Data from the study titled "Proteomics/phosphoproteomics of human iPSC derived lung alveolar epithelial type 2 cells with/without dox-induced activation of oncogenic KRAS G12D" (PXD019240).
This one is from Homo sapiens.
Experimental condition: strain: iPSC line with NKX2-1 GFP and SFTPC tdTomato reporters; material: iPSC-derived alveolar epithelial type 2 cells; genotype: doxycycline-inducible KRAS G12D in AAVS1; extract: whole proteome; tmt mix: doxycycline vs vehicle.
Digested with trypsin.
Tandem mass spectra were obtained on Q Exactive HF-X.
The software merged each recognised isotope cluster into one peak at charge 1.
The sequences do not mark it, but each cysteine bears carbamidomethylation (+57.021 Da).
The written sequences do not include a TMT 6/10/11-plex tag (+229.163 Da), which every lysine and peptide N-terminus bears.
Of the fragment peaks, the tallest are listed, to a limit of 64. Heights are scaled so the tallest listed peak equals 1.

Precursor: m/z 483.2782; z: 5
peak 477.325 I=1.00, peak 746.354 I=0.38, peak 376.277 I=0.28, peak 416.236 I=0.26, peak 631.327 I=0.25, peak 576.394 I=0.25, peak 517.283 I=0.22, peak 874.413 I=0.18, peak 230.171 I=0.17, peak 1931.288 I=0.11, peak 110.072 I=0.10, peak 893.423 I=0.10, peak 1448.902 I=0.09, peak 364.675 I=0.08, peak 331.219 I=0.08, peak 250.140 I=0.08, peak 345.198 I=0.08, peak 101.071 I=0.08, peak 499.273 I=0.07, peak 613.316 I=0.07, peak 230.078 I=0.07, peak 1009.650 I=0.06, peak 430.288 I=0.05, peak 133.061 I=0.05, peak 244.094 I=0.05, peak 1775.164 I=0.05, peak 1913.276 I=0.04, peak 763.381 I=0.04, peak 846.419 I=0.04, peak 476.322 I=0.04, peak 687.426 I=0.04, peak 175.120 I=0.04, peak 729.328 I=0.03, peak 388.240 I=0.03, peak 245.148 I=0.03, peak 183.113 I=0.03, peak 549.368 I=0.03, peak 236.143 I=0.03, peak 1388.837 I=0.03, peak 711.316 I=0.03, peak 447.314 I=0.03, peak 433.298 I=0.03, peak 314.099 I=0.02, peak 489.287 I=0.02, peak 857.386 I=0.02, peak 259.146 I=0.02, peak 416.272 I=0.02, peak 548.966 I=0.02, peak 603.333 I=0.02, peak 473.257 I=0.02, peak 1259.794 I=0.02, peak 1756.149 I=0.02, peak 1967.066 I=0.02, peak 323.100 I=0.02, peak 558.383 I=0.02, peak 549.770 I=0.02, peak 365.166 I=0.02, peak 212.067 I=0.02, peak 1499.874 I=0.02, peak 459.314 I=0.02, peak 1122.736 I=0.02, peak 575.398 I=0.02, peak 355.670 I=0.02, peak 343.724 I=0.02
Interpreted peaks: [(230.171, "whole tag"), (110.072, "Imm-H"), (331.219, "b1"), (101.071, "Imm-Q"), (1009.650, "y6"), (430.288, "b2"), (175.120, "y1"), (1388.837, "y9"), (1259.794, "y8"), (1499.874, "y10-17"), (1122.736, "y7")]
Candidate: TVQGSGHQEHINIHKLR
Estimated probability: 90%
Close rivals: none in contention
Modifications: only the fixed ones | Mass error: -0.2 ppm | Bonds covered: 7 of 16 | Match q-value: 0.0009 | Source protein: Src substrate cortactin (CTTN, Q14247) | Location: 43-59 | Organism: Homo sapiens | Order taken from the database: Q3-Q8, N12-L16